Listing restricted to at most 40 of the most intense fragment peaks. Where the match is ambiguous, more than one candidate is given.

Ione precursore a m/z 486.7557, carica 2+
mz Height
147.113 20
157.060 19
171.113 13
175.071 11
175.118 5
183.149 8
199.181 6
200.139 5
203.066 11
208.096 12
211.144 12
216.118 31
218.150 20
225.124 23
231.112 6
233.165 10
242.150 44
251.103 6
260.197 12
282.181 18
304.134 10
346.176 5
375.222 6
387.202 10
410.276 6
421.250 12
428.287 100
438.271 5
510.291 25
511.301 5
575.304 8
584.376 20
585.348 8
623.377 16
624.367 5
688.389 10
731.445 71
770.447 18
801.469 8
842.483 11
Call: SDFISYLK
Reliability: very high
Next best: -
Mods: none
Elemental formula: C46H69N9O14
Bonds covered: 5 of 7
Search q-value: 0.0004
Species: Bos taurus
Observed mass: 971.497 Da
Stretches of unproven order: S1-D2, S5-Y6
Labelled peaks: y1 at 147.11 | y2 at 260.20 | y4 at 510.29 | y5 at 623.38 | y6 at 770.45 | b2 at 203.07 | a2 at 175.07

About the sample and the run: This sample is of Bos taurus origin. Sample conditions: material: anterior pituitary; treatment: high plane of nutrition; time: 21 weeks of age. The digest was prepared with trypsin. The instrument in this experiment was Q Exactive HF; ions were fragmented by HCD.